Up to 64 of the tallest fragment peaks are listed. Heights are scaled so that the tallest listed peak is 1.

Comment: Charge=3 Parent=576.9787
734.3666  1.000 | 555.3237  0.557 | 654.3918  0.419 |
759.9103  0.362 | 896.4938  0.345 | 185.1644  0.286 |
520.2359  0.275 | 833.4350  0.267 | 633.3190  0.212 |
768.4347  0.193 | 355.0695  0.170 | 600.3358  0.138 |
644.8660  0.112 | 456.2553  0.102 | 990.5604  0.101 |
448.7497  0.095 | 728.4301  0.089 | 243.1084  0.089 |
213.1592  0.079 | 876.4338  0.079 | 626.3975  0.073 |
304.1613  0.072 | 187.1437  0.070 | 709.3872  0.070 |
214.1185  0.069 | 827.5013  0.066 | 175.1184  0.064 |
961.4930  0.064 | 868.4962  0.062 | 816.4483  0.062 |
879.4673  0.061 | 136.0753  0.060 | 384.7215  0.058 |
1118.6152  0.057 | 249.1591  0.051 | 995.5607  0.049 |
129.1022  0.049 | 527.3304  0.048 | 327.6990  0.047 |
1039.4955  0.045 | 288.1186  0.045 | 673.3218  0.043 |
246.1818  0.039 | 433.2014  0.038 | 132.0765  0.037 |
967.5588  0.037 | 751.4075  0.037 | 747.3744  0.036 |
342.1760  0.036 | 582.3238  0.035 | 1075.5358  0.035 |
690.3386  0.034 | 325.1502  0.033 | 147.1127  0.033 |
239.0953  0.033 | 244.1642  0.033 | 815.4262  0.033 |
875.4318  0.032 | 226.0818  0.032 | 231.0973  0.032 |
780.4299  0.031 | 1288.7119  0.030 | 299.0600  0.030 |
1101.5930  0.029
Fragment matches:
| m/z | ion |
|---|---|
| 734.3666 | y6 |
| 555.3237 | b5 |
| 654.3918 | b6 |
| 896.4938 | b8 |
| 520.2359 | y4 |
| 833.4350 | y7 |
| 633.3190 | y5 |
| 768.4347 | b7 |
| 456.2553 | b4 |
| 448.7497 | b8++ |
| 243.1084 | internal NQ |
| 626.3975 | a6 |
| 304.1613 | y2 |
| 214.1185 | internal VN |
| 175.1184 | y1 |
| 961.4930 | y8 |
| 868.4962 | a8 |
| 879.4673 | b8-NH3 |
| 384.7215 | b7++ |
| 995.5607 | b9 |
| 527.3304 | a5 |
| 327.6990 | b6++ |
| 433.2014 | y3 |
| 751.4075 | b7-NH3 |
| 342.1760 | internal VNQ |
| 1075.5358 | y9 |
| 815.4262 | y7-H2O |
Top candidate: RLDAVVNQVTISEER, probability 99%
PTMs: none | Explained intensity: 63% | Cleavages seen: 11 of 14 | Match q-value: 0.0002 | Order not fixed by the main ion series: R1-A4

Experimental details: The sample was digested using trypsin. The fragmentation method was HCD, and the measurements were made on LTQ Orbitrap Elite.